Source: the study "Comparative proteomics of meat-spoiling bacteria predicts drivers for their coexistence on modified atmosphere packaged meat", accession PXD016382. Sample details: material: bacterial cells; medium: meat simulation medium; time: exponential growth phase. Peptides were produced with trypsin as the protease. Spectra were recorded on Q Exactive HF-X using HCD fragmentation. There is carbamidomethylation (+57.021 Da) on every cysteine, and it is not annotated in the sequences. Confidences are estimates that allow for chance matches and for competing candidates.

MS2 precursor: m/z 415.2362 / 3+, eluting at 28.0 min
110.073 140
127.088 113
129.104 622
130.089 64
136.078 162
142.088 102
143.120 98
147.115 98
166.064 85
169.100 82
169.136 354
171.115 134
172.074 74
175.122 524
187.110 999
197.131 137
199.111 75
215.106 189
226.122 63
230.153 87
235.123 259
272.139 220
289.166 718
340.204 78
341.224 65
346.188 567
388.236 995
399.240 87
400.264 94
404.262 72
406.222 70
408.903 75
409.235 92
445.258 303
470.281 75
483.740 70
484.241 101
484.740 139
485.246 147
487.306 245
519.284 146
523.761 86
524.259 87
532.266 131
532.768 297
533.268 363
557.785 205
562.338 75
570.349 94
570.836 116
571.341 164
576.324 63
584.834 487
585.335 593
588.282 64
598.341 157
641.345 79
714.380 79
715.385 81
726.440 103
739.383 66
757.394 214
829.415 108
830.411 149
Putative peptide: TKGIADGNVVNR, 0.90
Mods: none; Precursor error: +15.0 ppm; Explained intensity: 27%; Bond coverage: 6 of 11; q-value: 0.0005; Order taken from the database: T1-K2, G3-I4, A5-N8
Assigned peaks:
* 175.122 = y1
* 230.153 = b2
* 272.139 = y2-NH3
* 289.166 = y2
* 388.236 = y3
* 400.264 = b4
* 409.235 = parent-H2O 3+
* 470.281 = y4-NH3
* 487.306 = y4
* 641.345 = y6-NH3
* 739.383 = b8-H2O
* 757.394 = b8